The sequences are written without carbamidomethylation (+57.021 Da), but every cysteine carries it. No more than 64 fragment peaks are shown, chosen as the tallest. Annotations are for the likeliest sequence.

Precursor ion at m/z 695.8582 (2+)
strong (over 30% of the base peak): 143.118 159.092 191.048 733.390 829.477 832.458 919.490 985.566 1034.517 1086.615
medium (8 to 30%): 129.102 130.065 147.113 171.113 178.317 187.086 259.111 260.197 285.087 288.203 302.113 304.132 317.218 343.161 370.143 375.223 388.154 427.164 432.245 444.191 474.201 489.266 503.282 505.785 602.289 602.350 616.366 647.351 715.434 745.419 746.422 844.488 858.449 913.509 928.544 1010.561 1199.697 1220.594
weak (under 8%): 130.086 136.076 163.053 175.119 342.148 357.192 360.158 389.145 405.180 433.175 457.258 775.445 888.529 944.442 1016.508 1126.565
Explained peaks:
147.113 → y(1) +K
260.197 → y(2) +L
375.223 → y(3) +D
489.266 → y(4) +N
602.350 → y(5) +I
733.390 → y(6) +M
832.458 → y(7) +V
919.490 → y(8) +S
1034.517 → y(9) +D
1220.594 → y(10) +W
171.113 → b(2) +GL
357.192 → b(3) +W
129.102 → y(1)-H2O
130.086 → y(1)-NH3
1016.508 → y(9)-H2O
602.289 → y(10)-NH3^2
143.118 → a(2)
302.113 → int WD
343.161 → int IND
389.145 → int WDS
433.175 → int DSVM
474.201 → int MIND
159.092 → imm W
Suggested sequence: GLWDSVMINDLK, 99%
Chemical formula: C62H99N15O19S | Theoretical neutral mass: 1389.6962 Da | Precursor mass error: +4.0 ppm | Share of listed intensity explained: 49% | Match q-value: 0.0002 | Precursor neutral mass: 1389.702 Da

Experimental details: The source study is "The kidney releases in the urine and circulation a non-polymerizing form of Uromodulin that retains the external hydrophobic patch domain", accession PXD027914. Conditions of this sample: organism: Homo sapiens; method: Orbitrap Fusion Lumos, trypsin digest, EThcD. Protein digestion was performed with trypsin. MS/MS fragmentation: HCD.